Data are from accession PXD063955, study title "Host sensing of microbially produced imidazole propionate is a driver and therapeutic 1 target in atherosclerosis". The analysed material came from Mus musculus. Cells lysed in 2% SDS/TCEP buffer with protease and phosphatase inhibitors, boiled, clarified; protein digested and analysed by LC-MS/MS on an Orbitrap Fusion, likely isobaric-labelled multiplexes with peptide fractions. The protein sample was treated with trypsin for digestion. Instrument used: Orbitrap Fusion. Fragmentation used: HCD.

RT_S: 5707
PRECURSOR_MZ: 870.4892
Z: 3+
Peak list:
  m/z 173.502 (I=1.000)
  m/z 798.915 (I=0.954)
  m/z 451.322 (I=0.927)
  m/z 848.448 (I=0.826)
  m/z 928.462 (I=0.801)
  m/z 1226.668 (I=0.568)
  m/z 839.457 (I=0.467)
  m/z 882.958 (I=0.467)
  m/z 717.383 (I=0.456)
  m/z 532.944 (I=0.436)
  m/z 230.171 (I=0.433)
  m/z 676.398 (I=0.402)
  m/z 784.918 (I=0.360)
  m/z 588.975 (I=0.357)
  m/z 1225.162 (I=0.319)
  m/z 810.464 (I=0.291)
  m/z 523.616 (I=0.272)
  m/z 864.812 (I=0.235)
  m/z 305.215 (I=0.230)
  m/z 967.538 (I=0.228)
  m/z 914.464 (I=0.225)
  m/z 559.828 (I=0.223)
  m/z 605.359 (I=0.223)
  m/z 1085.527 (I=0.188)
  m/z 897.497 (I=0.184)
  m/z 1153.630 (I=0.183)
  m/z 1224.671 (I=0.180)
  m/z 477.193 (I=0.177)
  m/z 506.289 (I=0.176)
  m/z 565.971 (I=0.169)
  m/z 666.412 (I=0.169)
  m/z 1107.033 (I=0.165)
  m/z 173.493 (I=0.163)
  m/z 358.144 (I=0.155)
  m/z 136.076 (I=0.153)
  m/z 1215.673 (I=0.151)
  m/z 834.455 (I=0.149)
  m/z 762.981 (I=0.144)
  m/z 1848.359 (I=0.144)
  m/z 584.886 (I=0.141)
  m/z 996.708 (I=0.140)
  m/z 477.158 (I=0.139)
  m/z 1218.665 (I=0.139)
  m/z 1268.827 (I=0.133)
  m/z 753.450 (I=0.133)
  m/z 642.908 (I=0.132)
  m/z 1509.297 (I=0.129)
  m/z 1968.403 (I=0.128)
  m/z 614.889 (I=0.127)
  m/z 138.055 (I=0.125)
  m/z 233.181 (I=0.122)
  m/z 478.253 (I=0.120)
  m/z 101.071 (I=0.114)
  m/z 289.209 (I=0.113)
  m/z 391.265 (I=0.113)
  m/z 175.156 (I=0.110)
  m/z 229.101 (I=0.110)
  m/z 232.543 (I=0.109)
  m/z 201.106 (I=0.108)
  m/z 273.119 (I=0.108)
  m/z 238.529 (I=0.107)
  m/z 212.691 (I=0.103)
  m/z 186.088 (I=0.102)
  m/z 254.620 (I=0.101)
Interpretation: [+304.2071]-NSVAYMDQQTGNLK[+304.2071]K[+304.2071] (confidence 0.99)
Modified residues: a TMTpro tag on the N-terminus, a TMTpro tag on K14 and a TMTpro tag on K15
Formula: C95[13C]21H192N24[15N]6O34S
Calculated monoisotopic mass: 2608.4465 Da
Intensity explained: 24%
Backbone bonds with an ion: 8 of 14
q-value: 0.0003
Taxon: Mus musculus
Stretches of unproven order: N1-S2, M6-D7, T10-N12, L13-K14
Annotated peaks: 101.07 -> imm(Q), 136.08 -> imm(Y), 273.12 -> TGN internal, 305.22 -> cleaved tag, 391.27 -> a(1), 451.32 -> y(1), 506.29 -> b(2), 605.36 -> b(3), 676.40 -> b(4), 762.98 -> y(8)^2, 839.46 -> b(5), 864.81 -> precursor-17^3, 967.54 -> y(11)^2, 996.71 -> y(3), 1085.53 -> b(7), 1268.83 -> y(6)